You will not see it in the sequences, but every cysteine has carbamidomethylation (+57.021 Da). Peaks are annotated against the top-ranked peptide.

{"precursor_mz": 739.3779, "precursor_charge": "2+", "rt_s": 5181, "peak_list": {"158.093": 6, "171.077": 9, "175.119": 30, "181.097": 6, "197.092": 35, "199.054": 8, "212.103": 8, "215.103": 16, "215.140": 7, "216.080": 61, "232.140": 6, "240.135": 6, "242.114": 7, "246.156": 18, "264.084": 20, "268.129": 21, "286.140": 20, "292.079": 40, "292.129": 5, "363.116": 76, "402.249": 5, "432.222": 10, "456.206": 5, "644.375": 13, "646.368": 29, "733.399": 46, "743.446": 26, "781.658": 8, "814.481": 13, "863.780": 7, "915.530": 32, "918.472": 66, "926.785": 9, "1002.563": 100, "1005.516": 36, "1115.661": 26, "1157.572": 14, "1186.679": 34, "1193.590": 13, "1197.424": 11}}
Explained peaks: y1 +R 175.119, y2 +A 246.156, y4 +GE 432.222, y6 +LV 644.375, y7 +V 743.446, y8 +A 814.481, y9 +T 915.530, y10 +S 1002.563, y11 +L 1115.661, y12 +A 1186.679, b2 +CM 292.079, b3 +A 363.116, y1-NH3 158.093, a2 264.084, VGE-H2O internal 268.129, VGE internal 286.140
Rank 1: CMALSTAVLVGEAR [almost certain]
PTMs: only the fixed ones | Calculated monoisotopic mass: 1476.7429 Da | Share of listed intensity explained: 53% | Cleavages seen: 10 of 13 | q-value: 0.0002 | Precursor neutral mass: 1476.741 Da | Stretches of unproven order: C1-M2, L9-V10, G11-E12

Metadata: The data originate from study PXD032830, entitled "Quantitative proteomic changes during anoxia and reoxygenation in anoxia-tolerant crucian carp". Sample details: organism: Carassius carassius. Proteins were subjected to digestion with trypsin. Run on Q Exactive.